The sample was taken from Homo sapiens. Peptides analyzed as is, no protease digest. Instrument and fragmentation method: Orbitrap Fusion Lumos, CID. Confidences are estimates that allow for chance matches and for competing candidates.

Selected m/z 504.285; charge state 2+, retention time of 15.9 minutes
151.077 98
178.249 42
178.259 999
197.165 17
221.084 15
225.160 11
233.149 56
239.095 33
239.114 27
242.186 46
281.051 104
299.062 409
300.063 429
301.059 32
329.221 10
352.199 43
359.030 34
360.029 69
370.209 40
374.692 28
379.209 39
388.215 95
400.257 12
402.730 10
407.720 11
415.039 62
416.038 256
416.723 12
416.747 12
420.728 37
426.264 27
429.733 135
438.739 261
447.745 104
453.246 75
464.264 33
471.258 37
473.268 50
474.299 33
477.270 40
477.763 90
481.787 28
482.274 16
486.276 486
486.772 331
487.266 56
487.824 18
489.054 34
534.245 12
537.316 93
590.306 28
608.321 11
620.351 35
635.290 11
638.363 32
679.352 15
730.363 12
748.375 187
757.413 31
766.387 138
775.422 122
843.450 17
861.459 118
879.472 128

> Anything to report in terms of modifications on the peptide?
Negative.

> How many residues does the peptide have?
Residues: 9.

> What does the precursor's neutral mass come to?
The m/z less the proton mass (1.00728), all multiplied by 2, is 1006.555 Da.

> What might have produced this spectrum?
KLSAHTHTL
Match probability: 0.99

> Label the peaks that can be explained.
b2-NH3	225.16
y2	233.15
b2	242.19
b3	329.22
y3-H2O	352.20
y3	370.21
y7-H2O++	374.69
b7-H2O++	379.21
b7++	388.22
b4	400.26
b8-H2O++	429.73
b8++	438.74
y4-H2O	453.25
y4	471.26
b5	537.32
y5-H2O	590.31
y5	608.32
b6-H2O	620.35
b6	638.36
y6	679.35
y7-H2O	748.38
b7-H2O	757.41
y7	766.39
b7	775.42
y8-H2O	861.46
y8	879.47

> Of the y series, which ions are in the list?
y2, y3, y4, y5, y6, y7 and y8.

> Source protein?
Laminin subunit beta-2 (LAMB2, P55268), residues 1392 to 1400.

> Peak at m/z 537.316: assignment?
Peak at m/z 537.316, assigned b5: the first 5 residues (KLSAH), charge 1+.

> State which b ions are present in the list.
b2, b3, b4, b5, b6, b7 and b8.